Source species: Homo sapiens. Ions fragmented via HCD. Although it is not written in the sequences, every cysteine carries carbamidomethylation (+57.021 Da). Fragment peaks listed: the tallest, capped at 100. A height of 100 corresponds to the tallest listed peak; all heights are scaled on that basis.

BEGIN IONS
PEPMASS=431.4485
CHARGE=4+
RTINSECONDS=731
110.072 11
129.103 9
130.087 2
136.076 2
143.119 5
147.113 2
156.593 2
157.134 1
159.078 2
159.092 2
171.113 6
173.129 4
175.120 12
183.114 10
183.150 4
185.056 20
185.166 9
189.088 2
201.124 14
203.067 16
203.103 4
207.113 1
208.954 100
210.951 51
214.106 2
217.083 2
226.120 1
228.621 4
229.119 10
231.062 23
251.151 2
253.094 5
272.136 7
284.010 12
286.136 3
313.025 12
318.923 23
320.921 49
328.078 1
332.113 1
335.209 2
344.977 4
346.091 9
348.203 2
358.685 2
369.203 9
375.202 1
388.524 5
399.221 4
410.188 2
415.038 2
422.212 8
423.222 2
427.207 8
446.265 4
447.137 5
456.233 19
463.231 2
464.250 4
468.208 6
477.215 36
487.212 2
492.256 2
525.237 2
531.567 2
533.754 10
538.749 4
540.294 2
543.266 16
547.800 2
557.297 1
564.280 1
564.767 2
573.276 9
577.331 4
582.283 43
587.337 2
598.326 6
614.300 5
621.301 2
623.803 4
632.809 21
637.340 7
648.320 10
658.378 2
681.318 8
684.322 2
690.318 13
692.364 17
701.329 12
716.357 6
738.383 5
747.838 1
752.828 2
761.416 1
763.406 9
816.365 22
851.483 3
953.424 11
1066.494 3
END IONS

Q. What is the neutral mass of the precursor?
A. Neutral mass = 4 × (m/z − 1.00728) = 1721.765 Da.

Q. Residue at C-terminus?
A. Arginine, i.e. R.

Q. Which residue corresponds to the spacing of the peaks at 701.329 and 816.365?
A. The peaks are 115.036 apart, matching aspartate (D) with residue mass 115.027.

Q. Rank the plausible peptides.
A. LDDDTPLHDSASSGHR
Probability: 99%

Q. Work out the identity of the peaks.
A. 110.072 Imm-H, 156.593 y2²⁺, 175.120 y1, 201.124 a2, 228.621 y4²⁺, 229.119 b2, 272.136 y5²⁺, 332.113 int. DDT, 346.091 int. DDD, 348.203 int. PLH, 369.203 y3, 388.524 y11³⁺, 422.212 y12³⁺, 447.137 int. DDDT, 456.233 y4, 463.231 int. PLHD, 468.208 y9-H2O²⁺, 477.215 y9²⁺, 525.237 y10-NH3²⁺, 533.754 y10²⁺, 543.266 y5, 573.276 y11-H2O²⁺, 582.283 y11²⁺, 614.300 y6, 621.301 int. PLHDSA, 623.803 y12-H2O²⁺, 632.809 y12²⁺, 681.318 y13-H2O²⁺, 690.318 y13²⁺, 701.329 y7, 747.838 y14²⁺, 816.365 y8, 953.424 y9, 1066.494 y10

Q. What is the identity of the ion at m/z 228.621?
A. The ion observed at m/z 228.621 is y4²⁺. It represents the last 4 residues (SGHR), charge 2+.

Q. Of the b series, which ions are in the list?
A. b2.